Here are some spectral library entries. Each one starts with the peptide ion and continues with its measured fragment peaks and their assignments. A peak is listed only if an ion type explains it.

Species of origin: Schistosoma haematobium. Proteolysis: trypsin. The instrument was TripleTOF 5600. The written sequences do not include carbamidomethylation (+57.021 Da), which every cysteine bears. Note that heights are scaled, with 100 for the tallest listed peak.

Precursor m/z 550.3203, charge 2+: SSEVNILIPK
86.098[40] "imm L/I"
102.055[23] "imm E"
129.102[15] "y1-H2O+"
130.085[12] "y1-NH3+"
147.076[15] "a2+"
147.113[18] "y1+"
157.061[14] "b2-H2O+"
175.069[10] "b2+"
200.139[10] "int NI-CO"
214.117[19] "int VN"
226.156[23] "y2-H2O+"
228.135[18] "int NI"
244.165[100] "y2+"
286.103[39] "b3-H2O+"
304.113[15] "b3+"
327.203[22] "int VNI"
341.216[27] "int NIL"
357.250[21] "y3+"
440.286[9] "int VNIL"
470.338[8] "y4+"
500.206[8] "b5-NH3+"
613.278[8] "b6-NH3+"
630.314[11] "b6+"
697.457[32] "y6+"
726.375[8] "b7-NH3+"
743.401[14] "b7+"
796.543[9] "y7+"
856.477[10] "b8+"
925.571[20] "y8+"
Posterior probability: 0.99

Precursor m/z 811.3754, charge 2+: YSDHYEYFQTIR
86.096[40] "imm L/I"
110.072[39] "imm H"
120.081[18] "imm F"
136.076[16] "imm Y"
175.117[9] "y1+"
475.199[29] "a4+"
503.190[14] "b4+"
628.818[9] "y9++"
638.256[19] "a5+"
664.382[11] "y5+"
666.244[15] "b5+"
827.444[46] "y6+"
938.462[12] "y7-H2O+"
956.489[58] "y7+"
1119.555[67] "y8+"
1256.617[11] "y9+"
1621.743[100] "precursor+"
Posterior probability: 0.99

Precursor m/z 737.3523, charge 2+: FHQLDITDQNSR
110.074[50] "imm H"
257.142[27] "a2+"
285.135[100] "b2+"
396.165[35] "b3-NH3+"
413.193[28] "b3+"
504.254[31] "y4+"
619.279[17] "y5+"
720.333[52] "y6+"
833.425[42] "y7+"
948.442[59] "y8+"
1061.505[32] "y9+"
1172.575[23] "y10-NH3+"
1189.595[79] "y10+"
Posterior probability: 0.99